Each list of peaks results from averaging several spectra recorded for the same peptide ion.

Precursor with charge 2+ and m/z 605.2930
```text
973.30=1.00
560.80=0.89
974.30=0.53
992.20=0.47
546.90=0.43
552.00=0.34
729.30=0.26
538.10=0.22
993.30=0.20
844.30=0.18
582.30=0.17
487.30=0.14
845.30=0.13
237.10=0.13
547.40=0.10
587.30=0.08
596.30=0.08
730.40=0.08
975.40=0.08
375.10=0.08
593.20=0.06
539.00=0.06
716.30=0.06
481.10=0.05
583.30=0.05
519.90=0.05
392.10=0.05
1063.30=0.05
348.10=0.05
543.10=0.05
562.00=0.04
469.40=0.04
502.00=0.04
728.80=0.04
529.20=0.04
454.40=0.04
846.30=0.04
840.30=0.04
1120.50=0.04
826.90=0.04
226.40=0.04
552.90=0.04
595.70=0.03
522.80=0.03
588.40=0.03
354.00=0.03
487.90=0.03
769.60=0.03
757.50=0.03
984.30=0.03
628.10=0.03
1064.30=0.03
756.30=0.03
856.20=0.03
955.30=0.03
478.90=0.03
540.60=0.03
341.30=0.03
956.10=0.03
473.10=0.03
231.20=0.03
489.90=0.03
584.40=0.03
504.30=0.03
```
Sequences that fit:
#1 KPQDLFDEFA [almost certain]
Modified residues: none | Theoretical neutral mass: 1208.5714 Da | Matched intensity: 53% | Bonds covered: 7 of 9 | Protein: 2-oxoglutarate dehydrogenase E1 component (sucA, P0AFG3) | Protein positions: 274-283 | Taxon: Escherichia coli
Explained peaks:
```text
973.30=1.00 [b8]
560.80=0.89 [b9++]
974.30=0.53 [b8 iso1]
992.20=0.47 [?]
546.90=0.43 [?]
552.00=0.34 [?]
729.30=0.26 [b6]
538.10=0.22 [?]
993.30=0.20 [?]
844.30=0.18 [b7]
582.30=0.17 [b5]
487.30=0.14 [b8++]
845.30=0.13 [?]
237.10=0.13 [y2]
547.40=0.10 [?]
587.30=0.08 [?]
596.30=0.08 [precursor-H2O++]
730.40=0.08 [b6 iso1]
975.40=0.08 [?]
375.10=0.08 [?]
593.20=0.06 [?]
539.00=0.06 [?]
716.30=0.06 [?]
481.10=0.05 [y4]
583.30=0.05 [b5 iso1]
519.90=0.05 [?]
392.10=0.05 [?]
1063.30=0.05 [y9-H2O]
348.10=0.05 [y3-H2O]
543.10=0.05 [?]
562.00=0.04 [?]
469.40=0.04 [?]
502.00=0.04 [?]
728.80=0.04 [?]
529.20=0.04 [?]
454.40=0.04 [?]
846.30=0.04 [?]
840.30=0.04 [?]
1120.50=0.04 [b9]
826.90=0.04 [?]
226.40=0.04 [?]
552.90=0.04 [?]
595.70=0.03 [?]
522.80=0.03 [?]
588.40=0.03 [?]
354.00=0.03 [?]
487.90=0.03 [?]
769.60=0.03 [?]
757.50=0.03 [?]
984.30=0.03 [y8]
628.10=0.03 [y5]
1064.30=0.03 [?]
756.30=0.03 [?]
856.20=0.03 [y7]
955.30=0.03 [b8-H2O]
478.90=0.03 [?]
540.60=0.03 [?]
341.30=0.03 [?]
956.10=0.03 [?]
473.10=0.03 [?]
231.20=0.03 [?]
489.90=0.03 [?]
584.40=0.03 [?]
504.30=0.03 [?]
```

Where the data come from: The sample was taken from Escherichia coli. The fragmentation method was CID. Expect fragment mass errors of up to 0.5 m/z.